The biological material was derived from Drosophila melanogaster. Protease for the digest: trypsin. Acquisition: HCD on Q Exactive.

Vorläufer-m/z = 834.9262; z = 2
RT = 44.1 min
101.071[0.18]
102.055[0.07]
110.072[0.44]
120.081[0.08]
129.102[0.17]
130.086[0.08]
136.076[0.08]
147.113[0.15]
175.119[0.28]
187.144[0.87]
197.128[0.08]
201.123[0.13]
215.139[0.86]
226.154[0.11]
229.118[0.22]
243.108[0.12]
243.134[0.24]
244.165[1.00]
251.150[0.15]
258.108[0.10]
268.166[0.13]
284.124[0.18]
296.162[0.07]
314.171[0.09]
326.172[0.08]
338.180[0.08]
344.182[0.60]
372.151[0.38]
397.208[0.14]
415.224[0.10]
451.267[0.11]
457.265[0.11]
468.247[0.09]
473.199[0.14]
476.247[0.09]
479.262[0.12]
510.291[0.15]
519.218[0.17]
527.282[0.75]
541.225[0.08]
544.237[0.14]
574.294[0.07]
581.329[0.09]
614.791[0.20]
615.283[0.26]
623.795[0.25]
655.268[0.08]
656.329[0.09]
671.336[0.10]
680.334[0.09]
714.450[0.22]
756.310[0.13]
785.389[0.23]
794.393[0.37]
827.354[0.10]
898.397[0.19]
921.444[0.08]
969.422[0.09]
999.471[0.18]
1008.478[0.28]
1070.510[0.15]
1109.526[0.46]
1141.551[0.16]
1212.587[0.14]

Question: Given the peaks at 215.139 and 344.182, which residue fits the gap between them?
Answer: Here the gap is 129.043, a match for glutamate (E) with its residue mass of 129.043.

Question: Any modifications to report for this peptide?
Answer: No, none to report.

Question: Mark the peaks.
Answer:
147.113 y1 +K
244.165 y2 +P
527.282 y5 +PAD
656.329 y6 +E
999.471 y9 +TNQ
1070.510 y10 +A
1141.551 y11 +A
1212.587 y12 +A
215.139 b2 +TL
344.182 b3 +E
457.265 b4 +L
129.102 y1-H2O
130.086 y1-NH3
226.154 y2-H2O
197.128 b2-H2O
326.172 b3-H2O
510.291 b5-H2O
581.329 b6-H2O
187.144 a2
243.108 internal-NQ
243.134 internal-LE
258.108 internal-QE
284.124 internal-PAD
296.162 internal-ELA-H2O
314.171 internal-ELA
372.151 internal-NQE
473.199 internal-TNQE
101.071 Q immonium
102.055 E immonium

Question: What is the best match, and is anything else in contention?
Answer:
1. TLELAAATNQEPADPK (0.99)

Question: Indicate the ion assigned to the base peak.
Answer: What appears at m/z 244.165 is y2, namely the last 2 residues (PK), charge 1+.